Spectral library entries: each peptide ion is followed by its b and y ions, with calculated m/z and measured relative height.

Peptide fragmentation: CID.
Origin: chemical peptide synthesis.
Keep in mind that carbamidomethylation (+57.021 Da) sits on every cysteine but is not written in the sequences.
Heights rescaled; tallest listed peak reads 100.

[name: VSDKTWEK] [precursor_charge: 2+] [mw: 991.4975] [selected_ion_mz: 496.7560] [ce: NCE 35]
# Ion m/z  intensity  annotation
147.113  9  y1
187.108  9  b2
276.155  6  y2
302.135  3  b3
346.192  9  y5++
403.706  43  y6++
423.703  6  b7++
430.230  9  b4
447.222  100  y7++
462.235  17  y3
531.277  9  b5
563.282  34  y4
691.377  29  y5
717.357  11  b6
806.404  51  y6
846.399  37  b7
893.436  37  y7
//

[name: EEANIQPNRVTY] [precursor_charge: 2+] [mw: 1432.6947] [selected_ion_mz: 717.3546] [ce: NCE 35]
# Ion m/z  intensity  annotation
259.092  1  b2
283.129  13  y2
330.130  1  b3
382.197  3  y3
439.230  2  y7++
444.173  3  b4
526.760  2  b9++
538.298  5  y4
552.793  2  y9++
557.257  14  b5
576.294  5  b10++
588.312  4  y10++
626.818  37  b11++
652.341  3  y5
685.315  19  b6
749.394  100  y6
877.453  38  y7
990.537  6  y8
1052.512  6  b9
1104.580  3  y9
1151.580  19  b10
1175.617  3  y10
//

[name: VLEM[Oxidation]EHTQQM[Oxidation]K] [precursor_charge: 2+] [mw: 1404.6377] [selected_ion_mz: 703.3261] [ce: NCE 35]
# Ion m/z  intensity  annotation
294.148  17  y2
532.729  67  y8++
550.265  33  y4
556.756  67  b9++
597.250  50  y9++
630.273  50  b10++
651.313  100  y5
653.792  67  y10++
755.339  67  b6
788.372  83  y6
856.387  33  b7
917.415  33  y7
984.445  50  b8
1064.450  33  y8
1112.504  50  b9
1193.493  33  y9
1259.539  17  b10
//

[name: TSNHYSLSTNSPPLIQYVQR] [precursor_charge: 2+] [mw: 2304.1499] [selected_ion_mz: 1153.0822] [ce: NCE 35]
# Ion m/z  intensity  annotation
402.246  2  y3
440.189  5  b4
565.309  13  y4
596.765  1  b11++
600.840  2  y10++
603.252  18  b5
690.284  9  b6
693.368  24  y5
803.368  18  b7
806.452  16  y6
808.444  2  y14++
890.400  10  b8
919.536  2  y7
933.491  1  y16++
952.463  2  b17++
991.448  5  b9
1001.997  17  b18++
1016.589  14  y8
1059.042  3  y18++
1105.491  20  b10
1113.641  100  y9
1192.523  38  b11
1200.674  30  y10
1289.576  2  b12
1314.716  20  y11
1386.628  1  b13
1415.764  27  y12
1499.713  9  b14
1502.796  45  y13
1612.797  14  b15
1615.880  9  y14
1702.912  28  y15
1740.855  4  b16
1865.976  8  y16
1903.918  3  b17
//

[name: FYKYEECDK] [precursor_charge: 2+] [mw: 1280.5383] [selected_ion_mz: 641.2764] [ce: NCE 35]
# Ion m/z  intensity  annotation
262.140  2  y2
311.139  6  b2
422.170  13  y3
439.234  4  b3
486.211  64  y7++
551.213  14  y4
568.224  15  b8++
602.297  14  b4
680.256  26  y5
731.340  7  b5
843.319  100  y6
860.383  9  b6
971.414  44  y7
1020.413  2  b7
1134.477  2  y8
1135.440  10  b8
//